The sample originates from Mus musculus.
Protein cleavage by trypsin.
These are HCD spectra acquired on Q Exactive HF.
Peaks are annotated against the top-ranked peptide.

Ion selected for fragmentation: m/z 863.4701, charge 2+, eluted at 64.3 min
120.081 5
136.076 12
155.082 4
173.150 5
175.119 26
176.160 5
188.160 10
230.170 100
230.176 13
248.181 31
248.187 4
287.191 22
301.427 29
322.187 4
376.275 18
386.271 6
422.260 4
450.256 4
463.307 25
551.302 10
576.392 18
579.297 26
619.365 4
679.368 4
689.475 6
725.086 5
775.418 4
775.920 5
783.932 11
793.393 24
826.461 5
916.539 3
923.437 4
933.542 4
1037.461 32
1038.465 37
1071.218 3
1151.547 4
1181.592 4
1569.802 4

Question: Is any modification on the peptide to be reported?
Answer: Yes, this peptide carries a TMT 6/10/11-plex tag on the N-terminus and a TMT 6/10/11-plex tag on K11.

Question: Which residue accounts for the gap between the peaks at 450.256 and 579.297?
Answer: The two peaks differ by 129.041; this matches glutamate (E), residue mass 129.043.

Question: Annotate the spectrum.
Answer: 376.275 y1 | 463.307 y2 | 576.392 y3 | 689.475 y4 | 933.542 y6 | 287.191 b1 | 450.256 b2 | 579.297 b3 | 793.393 b5 | 1037.461 b7 | 422.260 a2 | 551.302 a3 | 136.076 imm(Y) | 230.170 intact tag | 1038.465 b7 M+1

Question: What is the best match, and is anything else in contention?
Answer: [+229.1629]-GYEVDEDIISK[+229.1629]
P(correct): 0.99
Also possible: none

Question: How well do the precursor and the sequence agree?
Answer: The error is +1.1 ppm, given a calculated m/z of 863.4692.

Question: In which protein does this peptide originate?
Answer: Torsin-1A (Tor1a, Q9ER39), residues 290 to 300.

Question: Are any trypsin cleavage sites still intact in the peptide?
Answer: Count: 0.

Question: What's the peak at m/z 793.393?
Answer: Identity of m/z 793.393: b5 - the first 5 residues (GYEVD), charge 1+.